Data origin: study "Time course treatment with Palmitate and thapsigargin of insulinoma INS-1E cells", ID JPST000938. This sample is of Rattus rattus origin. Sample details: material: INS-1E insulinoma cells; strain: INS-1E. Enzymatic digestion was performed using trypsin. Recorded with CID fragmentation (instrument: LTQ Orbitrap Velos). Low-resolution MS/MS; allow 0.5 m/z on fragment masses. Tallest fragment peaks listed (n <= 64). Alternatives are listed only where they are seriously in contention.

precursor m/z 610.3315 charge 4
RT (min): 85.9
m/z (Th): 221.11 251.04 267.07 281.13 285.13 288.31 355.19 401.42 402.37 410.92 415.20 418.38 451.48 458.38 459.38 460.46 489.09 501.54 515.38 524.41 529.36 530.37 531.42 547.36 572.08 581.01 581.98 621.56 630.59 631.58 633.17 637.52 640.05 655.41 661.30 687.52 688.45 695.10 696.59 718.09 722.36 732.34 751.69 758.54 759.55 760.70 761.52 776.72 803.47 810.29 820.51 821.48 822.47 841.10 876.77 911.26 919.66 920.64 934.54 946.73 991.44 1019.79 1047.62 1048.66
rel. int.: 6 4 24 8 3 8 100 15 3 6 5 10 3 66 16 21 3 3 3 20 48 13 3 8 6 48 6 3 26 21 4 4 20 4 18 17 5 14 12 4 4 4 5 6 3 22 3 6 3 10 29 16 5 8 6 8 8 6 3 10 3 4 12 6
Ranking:
1. [iTRAQ8plex]-LEGSEVQLVEYEASAAGLIR (almost certain)
Modifications: an iTRAQ 8-plex tag on the N-terminus
Chemical formula: C100[13C]7H176N27[15N]O36
Monoisotopic mass: 2437.3007 Da
Explained intensity: 64%
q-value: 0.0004
Marked peaks:
- 288.31: y2
- 401.42: y3
- 458.38: y4
- 529.36: y5
- 687.52: y7
- 758.54: y8
- 640.05: y12 2+
- 696.59: y13 2+
- 760.70: y14 2+
- 810.29: y15 2+
- 418.38: b1
- 547.36: b2
- 820.51: b5
- 919.66: b6
- 460.46: b6 2+
- 1047.62: b7
- 524.41: b7 2+
- 581.01: b8 2+
- 630.59: b9 2+
- 695.10: b10 2+
- 841.10: b12 2+
- 911.26: b14-H2O 2+
- 946.73: y18 2+ or b15-H2O 2+
- 402.37: y3 13C
- 459.38: y4 13C
- 530.37: y5 13C
- 688.45: y7 13C
- 759.55: y8 13C
- 821.48: b5 13C
- 920.64: b6 13C
- 1048.66: b7 13C